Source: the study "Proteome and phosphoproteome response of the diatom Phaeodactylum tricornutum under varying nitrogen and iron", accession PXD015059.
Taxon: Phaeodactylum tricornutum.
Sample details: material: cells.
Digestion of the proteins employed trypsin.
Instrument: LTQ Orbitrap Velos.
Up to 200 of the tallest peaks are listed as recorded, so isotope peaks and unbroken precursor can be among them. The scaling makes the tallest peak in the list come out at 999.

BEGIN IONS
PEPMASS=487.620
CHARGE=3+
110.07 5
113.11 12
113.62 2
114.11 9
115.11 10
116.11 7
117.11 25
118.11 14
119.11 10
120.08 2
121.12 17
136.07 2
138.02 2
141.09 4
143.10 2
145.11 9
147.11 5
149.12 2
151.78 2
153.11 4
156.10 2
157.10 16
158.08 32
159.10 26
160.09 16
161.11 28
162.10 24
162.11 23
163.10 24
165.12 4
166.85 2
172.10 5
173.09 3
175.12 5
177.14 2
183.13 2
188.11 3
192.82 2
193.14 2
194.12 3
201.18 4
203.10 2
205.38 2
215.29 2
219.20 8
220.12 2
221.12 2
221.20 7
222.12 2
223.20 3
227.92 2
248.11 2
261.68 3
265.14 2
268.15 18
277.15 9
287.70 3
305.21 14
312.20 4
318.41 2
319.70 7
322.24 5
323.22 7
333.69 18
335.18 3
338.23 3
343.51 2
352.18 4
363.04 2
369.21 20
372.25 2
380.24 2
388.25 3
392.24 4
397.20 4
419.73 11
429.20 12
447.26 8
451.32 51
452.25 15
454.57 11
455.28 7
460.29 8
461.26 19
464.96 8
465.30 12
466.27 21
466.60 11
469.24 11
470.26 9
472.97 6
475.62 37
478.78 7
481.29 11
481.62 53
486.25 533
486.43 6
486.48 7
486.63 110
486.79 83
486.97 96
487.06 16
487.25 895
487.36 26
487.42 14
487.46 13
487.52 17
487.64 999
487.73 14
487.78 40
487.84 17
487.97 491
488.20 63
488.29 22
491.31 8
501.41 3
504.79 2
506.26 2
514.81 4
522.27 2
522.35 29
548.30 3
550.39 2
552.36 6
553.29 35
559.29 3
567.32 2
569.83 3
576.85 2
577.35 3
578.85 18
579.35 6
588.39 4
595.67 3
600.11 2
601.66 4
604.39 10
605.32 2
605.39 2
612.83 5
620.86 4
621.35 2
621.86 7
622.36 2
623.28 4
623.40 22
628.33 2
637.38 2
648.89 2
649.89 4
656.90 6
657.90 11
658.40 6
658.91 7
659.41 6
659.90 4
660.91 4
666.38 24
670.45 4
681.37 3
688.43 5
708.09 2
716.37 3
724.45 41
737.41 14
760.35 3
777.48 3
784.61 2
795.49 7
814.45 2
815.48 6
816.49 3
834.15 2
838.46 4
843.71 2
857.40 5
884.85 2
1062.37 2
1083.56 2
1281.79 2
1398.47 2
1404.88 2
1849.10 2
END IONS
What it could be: {"(+304.21)-TM(+15.99)IATTAK(+304.21)": 0.90}
Calculated monoisotopic mass: 1459.8530 Da
Explained intensity: 9%
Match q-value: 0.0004
Precursor neutral mass: 1459.838 Da
Order not fixed by the main ion series: T1-M2
Labelled peaks:
481.62: precursor-H2O+++
451.32: y1
724.45: y4
553.29: b2
522.35: y2
117.11: reporter ion
666.38: b3
623.40: y3
121.12: reporter ion
737.41: b4
118.11: reporter ion
305.21: intact tag
113.11: reporter ion
115.11: reporter ion
119.11: reporter ion
114.11: reporter ion
116.11: reporter ion
795.49: y5
312.20: y3++
838.46: b5
777.48: y5-H2O
261.68: y2++
605.39: y3-H2O